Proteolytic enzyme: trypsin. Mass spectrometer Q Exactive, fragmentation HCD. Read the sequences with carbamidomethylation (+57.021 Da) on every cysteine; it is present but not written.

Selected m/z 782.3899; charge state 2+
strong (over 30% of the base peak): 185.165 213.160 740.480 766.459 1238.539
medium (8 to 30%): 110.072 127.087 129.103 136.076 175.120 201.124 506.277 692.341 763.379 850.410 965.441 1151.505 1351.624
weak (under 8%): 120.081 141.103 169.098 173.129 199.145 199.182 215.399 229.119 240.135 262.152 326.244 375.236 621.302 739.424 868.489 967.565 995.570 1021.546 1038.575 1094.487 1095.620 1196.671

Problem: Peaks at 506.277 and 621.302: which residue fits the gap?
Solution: The gap equals 115.025 and corresponds to aspartate (D), which has a residue mass of 115.027.

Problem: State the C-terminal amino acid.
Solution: Arginine, written R.

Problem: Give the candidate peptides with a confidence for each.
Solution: VILSGEN[+0.9840]SAADMISR
Est. probability: 99%
Not ruled out: none found

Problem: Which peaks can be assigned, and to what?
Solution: 175.120 = y1, 262.152 = y2, 375.236 = y3, 506.277 = y4, 621.302 = y5, 692.341 = y6, 763.379 = y7, 850.410 = y8, 965.441 = y9, 1094.487 = y10, 1151.505 = y11, 1238.539 = y12, 1351.624 = y13, 213.160 = b2, 326.244 = b3, 185.165 = a2, 173.129 = internal LS-CO, 201.124 = internal LS

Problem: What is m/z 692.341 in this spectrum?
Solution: Ion y6 is the peak at m/z 692.341: the last 6 residues (ADMISR), charge 1+.

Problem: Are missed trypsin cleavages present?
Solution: Missed sites: 0.